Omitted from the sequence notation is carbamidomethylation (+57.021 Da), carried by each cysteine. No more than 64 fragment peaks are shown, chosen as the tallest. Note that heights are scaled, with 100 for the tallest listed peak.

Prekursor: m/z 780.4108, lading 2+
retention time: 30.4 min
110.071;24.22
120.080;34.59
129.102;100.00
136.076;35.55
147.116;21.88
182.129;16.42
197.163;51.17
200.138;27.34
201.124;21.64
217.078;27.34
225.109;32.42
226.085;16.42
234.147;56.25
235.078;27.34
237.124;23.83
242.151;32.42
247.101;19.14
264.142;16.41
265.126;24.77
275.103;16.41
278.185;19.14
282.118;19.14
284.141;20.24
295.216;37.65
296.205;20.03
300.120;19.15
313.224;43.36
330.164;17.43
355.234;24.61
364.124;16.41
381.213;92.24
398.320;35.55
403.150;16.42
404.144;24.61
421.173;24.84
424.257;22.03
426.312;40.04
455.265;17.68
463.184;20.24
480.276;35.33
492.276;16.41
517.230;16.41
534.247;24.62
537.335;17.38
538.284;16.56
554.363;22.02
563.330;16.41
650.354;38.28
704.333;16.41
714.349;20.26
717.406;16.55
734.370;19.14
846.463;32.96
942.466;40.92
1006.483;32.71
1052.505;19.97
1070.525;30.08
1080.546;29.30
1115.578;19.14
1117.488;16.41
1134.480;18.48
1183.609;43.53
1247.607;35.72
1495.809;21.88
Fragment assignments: 120.080 is F immonium, 129.102 is y1-H2O+, 136.076 is Y immonium, 147.116 is y1+, 182.129 is b2-H2O+, 200.138 is b2+, 234.147 is y2+, 295.216 is b3-H2O+, 313.224 is b3+, 355.234 is int LIQ, 381.213 is y3+, 421.173 is int QYE, 426.312 is b4+, 463.184 is int ESM[+15.9949]V, 480.276 is y4+, 537.335 is b5-NH3+, 554.363 is b5+, 650.354 is y6-CH4SO+, 714.349 is y6+, 846.463 is b7+, 1080.546 is b9+, 1117.488 is y9-NH3+, 1247.607 is y10+
Peptide: KALIQYESM[+15.9949]VFSK - almost certain
Modified residues: oxidation on M9
Theoretical neutral mass: 1558.8065 Da
Precursor mass error: +0.3 ppm
Explained intensity: 46%
Backbone bonds with an ion: 9 of 12
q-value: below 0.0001
Observed mass: 1558.807 Da

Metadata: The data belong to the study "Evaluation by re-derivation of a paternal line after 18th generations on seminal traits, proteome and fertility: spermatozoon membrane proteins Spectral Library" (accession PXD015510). Species of origin: Oryctolagus cuniculus cuniculus. The study asks whether 18 generations of selection for daily growth in a paternal rabbit line changed seminal traits, seminal plasma and sperm proteome, and fertility, comparing two groups re-derived from vitrified embryos. This dataset is the spectral library for spermatozoon membrane proteins, built from a pool of all membrane samples. The sample: strain: paternal line R; material: spermatozoa. Proteolysis: trypsin. Measured on TripleTOF 5600.